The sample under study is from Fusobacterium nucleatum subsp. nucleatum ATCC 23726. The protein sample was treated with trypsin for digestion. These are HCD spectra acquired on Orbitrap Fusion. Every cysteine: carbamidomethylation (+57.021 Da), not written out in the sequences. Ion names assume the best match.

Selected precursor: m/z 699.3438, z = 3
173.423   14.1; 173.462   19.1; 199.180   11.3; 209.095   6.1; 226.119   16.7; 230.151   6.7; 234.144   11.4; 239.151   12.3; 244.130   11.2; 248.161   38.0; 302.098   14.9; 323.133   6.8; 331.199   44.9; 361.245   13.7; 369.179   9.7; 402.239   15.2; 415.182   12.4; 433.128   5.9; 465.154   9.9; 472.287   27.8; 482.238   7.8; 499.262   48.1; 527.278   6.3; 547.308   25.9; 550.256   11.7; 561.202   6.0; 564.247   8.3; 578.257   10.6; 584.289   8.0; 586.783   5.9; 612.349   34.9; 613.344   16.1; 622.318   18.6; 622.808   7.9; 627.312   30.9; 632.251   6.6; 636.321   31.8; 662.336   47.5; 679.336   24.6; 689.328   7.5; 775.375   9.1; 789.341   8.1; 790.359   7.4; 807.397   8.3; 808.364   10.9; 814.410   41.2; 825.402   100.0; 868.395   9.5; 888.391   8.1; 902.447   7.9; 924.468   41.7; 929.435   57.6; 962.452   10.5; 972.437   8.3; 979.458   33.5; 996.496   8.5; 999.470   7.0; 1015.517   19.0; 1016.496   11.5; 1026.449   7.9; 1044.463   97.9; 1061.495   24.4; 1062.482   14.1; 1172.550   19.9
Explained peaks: 825.402 is y7, 1044.463 is b9, 929.435 is b8, 499.262 is b4, 662.336 is y6, 924.468 is y8, 814.410 is b7, 248.161 is y2, 612.349 is b5, 636.321 is b11^2, 627.312 is b11-H2O^2, 547.308 is y5, 1172.550 is b10, 302.098 is int DGE, 361.245 is y3, 415.182 is int DGEI, 239.151 is b2-NH3, 244.130 is int DK, 808.364 is y7-NH3, 868.395 is b15^2, 807.397 is y7-H2O, 1026.449 is b9-H2O, 482.238 is b4-NH3, 230.151 is y2-H2O, 586.783 is b10^2
Top hit: VRQDISDDDKVYDGEITK, 0.99
Modifications: none | Chemical formula: C88H142N24O35 | Theoretical neutral mass: 2095.0069 Da | Explained intensity: 59% | Cleavages seen: 11 of 17 | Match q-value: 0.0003 | Measured neutral mass: 2095.010 Da